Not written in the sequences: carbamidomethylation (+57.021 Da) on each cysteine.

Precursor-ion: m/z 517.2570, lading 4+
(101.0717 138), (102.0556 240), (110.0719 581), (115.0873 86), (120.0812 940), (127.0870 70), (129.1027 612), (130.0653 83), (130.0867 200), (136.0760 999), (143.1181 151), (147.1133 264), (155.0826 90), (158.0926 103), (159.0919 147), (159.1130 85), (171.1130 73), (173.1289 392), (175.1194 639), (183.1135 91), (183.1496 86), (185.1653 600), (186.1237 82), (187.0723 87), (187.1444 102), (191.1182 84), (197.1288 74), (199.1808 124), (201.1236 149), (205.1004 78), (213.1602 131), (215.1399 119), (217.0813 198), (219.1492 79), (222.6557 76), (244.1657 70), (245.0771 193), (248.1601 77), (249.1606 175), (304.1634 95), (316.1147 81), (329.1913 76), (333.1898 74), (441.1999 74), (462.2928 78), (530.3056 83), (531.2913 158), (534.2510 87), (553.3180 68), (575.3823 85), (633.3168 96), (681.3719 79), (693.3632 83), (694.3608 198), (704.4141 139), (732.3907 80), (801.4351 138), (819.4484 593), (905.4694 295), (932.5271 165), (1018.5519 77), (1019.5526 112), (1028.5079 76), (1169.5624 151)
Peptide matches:
1) DEAFNVSDAVLSHQHQIR	probable
Modifications: none
Molecular formula: C88H136N28O30
Error: +0.6 ppm
Explained intensity: 31%
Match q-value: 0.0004
Protein: Intraflagellar transport protein-like protein (Tb07.28B13.700, Q57WF2)
Protein positions: 220-237
Observed mass: 2064.999 Da
Residues whose order the peaks leave open: D1-E2, F4-V10, S12-H13, H15-I17
Identified fragments:
101.0717 → immonium Q
102.0556 → immonium E
110.0719 → immonium H
120.0812 → immonium F
158.0926 → y1-NH3
175.1194 → y1
217.0813 → a2
245.0771 → b2
316.1147 → b3
553.3180 → y4
681.3719 → y5
905.4694 → y7
1018.5519 → y8

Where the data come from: The sample is from Trypanosoma brucei. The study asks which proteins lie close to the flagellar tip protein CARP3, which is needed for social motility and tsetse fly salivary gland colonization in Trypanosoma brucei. Conditions of this sample: material: cells; time: bloodstream form. Enzymatic digestion was performed using trypsin. Instrument | Q Exactive. Processing: isotope clusters collapsed and converted to charge 1; other peaks left as measured.